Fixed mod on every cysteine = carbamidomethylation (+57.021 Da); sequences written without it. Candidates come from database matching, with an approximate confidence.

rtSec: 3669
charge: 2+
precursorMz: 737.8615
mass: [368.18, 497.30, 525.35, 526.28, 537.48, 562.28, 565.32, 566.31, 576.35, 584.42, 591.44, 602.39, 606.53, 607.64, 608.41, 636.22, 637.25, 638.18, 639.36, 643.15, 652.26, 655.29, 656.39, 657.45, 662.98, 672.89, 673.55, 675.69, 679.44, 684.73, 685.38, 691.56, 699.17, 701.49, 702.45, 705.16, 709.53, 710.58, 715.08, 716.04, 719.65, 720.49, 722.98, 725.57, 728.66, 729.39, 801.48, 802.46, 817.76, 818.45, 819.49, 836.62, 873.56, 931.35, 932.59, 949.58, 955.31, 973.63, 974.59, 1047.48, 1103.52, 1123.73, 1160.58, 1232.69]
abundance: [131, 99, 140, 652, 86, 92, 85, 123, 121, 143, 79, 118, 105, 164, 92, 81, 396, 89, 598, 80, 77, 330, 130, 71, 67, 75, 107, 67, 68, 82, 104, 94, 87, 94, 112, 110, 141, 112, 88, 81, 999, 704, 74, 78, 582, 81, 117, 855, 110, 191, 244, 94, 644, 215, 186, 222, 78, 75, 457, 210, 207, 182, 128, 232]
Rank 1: EIEETAYINQEK[Label:13C(6)15N(2)] (99%)
Precursor error: +0.4 ppm
Intensity explained: 42%
Cleavages seen: 7 of 11
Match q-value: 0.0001
From protein: Uncharacterized protein (NWMN_1215, A0A0H3K8C2)
Residues: 21-32
Stretches of unproven order: E1-I2, N9-K12
What each peak is: 526.28: y4, 602.39: b5, 639.36: y5, 655.29: b6-18, 656.39: b6-18 13C, 728.66: p-18(2+), 802.46: y6, 818.45: b7-18, 873.56: y7, 949.58: b8, 974.59: y8, 1103.52: y9, 1232.69: y10

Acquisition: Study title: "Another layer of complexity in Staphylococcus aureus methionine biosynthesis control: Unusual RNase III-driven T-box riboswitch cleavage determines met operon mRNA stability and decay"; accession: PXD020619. Sample source (organism): Staphylococcus aureus subsp. aureus str. Newman. Digested with trypsin. Fragmented by CID. The fragment scans are low resolution (about ±0.5 m/z).